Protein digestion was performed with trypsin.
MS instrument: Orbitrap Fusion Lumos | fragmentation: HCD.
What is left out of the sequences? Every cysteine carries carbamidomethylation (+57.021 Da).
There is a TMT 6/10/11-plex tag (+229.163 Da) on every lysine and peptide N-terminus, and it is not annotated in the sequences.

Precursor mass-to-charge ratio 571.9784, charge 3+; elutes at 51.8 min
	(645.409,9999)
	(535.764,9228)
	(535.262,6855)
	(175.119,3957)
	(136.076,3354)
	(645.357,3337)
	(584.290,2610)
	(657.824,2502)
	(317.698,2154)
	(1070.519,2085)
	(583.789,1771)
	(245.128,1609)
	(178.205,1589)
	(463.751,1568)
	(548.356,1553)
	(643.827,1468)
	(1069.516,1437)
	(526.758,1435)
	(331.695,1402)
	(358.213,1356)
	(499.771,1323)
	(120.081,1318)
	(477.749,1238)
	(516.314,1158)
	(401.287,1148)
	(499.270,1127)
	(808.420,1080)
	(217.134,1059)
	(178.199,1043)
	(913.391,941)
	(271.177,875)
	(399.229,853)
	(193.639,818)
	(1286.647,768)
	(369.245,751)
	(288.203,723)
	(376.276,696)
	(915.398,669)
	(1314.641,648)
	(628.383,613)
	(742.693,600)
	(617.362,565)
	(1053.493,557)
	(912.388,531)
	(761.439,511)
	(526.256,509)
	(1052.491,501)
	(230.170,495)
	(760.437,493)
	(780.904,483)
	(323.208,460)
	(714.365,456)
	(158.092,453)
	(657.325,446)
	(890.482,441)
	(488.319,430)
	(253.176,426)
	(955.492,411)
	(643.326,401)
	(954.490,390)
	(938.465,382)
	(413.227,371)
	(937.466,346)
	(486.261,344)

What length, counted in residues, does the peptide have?
11 residues.

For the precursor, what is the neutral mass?
The value is 1712.913 Da, the product of (m/z − 1.00728) and 3.

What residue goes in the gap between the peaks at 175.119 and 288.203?
The gap comes to 113.084. The residue that fits is leucine or isoleucine (L/I), residue mass 113.084.

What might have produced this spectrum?
RFEYEDPFLIR
ID confidence: 99%

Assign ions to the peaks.
* 175.119 = y1 +R
* 288.203 = y2 +I
* 401.287 = y3 +L
* 548.356 = y4 +F
* 645.409 = y5 +P
* 323.208 = y5++
* 760.437 = y6 +D
* 193.639 = b1++ +R
* 331.695 = b3++ +FE
* 413.227 = b4++ +Y
* 954.490 = b5 +E
* 477.749 = b5++
* 1069.516 = b6 +D
* 535.262 = b6++
* 583.789 = b7++ +P
* 657.325 = b8++ +F
* 158.092 = y1-NH3
* 271.177 = y2-NH3
* 628.383 = y5-NH3
* 516.314 = b2-NH3
* 645.357 = b3-NH3
* 808.420 = b4-NH3
* 937.466 = b5-NH3
* 1052.491 = b6-NH3
* 526.256 = b6-H2O++
* 217.134 = PF-CO internal
* 245.128 = PF internal
* 358.213 = PFL internal
* 120.081 = imm F
* 136.076 = imm Y
* 230.170 = cleaved tag
* 938.465 = b5-NH3 isotope
* 955.492 = b5 isotope
* 1053.493 = b6-NH3 isotope

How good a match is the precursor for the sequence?
Error +2.6 ppm vs. calculated m/z 571.9769.

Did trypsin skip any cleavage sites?
n = 1; after R1.

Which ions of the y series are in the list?
y1, y2, y3, y4, y5 and y6.